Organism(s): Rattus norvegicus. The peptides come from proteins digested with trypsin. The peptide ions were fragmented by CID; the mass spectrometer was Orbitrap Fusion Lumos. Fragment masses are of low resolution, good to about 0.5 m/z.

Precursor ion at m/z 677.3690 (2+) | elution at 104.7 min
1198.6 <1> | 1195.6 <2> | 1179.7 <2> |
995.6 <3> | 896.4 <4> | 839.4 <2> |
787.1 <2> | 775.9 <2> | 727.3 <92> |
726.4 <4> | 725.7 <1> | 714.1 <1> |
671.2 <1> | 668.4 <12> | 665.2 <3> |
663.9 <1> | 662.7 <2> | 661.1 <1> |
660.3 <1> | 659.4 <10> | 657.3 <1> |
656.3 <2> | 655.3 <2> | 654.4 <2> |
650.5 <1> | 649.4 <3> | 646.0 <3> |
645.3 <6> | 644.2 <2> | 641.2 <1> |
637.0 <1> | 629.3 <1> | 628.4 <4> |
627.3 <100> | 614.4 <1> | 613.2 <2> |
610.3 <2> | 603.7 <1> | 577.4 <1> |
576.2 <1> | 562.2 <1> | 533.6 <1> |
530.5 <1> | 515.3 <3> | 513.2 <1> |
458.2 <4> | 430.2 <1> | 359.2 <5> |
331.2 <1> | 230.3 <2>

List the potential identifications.
(tmt)-EVGPDPNQLR
Confidence: secure, 99%

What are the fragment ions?
y5 (627.3) | b5 (727.3) | parent-H2O^2+ (668.4) | b1 (359.2) | b2 (458.2) | y8 (896.4) | y5 M+1 (628.4) | y9 (995.6) | b3 (515.3) | y5-NH3 (610.3) | y7 (839.4)

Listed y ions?
y5, y7, y8 and y9.